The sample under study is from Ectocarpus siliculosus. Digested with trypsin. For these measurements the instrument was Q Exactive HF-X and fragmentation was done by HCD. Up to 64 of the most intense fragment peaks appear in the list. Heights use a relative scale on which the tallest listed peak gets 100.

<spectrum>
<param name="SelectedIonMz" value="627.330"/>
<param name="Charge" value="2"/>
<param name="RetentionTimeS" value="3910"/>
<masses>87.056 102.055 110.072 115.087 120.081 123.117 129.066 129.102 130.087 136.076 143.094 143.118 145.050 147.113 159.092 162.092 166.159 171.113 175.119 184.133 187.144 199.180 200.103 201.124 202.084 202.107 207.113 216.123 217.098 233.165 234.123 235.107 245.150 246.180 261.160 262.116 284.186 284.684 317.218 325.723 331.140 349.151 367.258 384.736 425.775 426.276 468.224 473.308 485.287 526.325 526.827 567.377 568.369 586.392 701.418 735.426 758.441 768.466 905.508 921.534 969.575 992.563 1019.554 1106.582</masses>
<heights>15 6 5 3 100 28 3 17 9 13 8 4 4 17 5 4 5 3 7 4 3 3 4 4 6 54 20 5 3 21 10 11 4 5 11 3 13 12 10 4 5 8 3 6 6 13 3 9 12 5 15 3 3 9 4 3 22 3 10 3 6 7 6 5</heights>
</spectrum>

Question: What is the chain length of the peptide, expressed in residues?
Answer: It contains 12 residues.

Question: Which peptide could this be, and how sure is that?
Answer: FSNFGDLGVAVK (very high)

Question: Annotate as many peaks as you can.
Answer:
immonium N 87.056
immonium F 120.081
y1-H2O 129.102
y1-NH3 130.087
y1 147.113
a2 207.113
b2-H2O 217.098
b2 235.107
y2 246.180
y3 317.218
b3-H2O 331.140
b3 349.151
y5 473.308
y6 586.392
y7 701.418
y8 758.441
y9 905.508
y10 1019.554
y11 1106.582

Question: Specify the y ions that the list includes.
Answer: y1, y2, y3, y5, y6, y7, y8, y9, y10 and y11.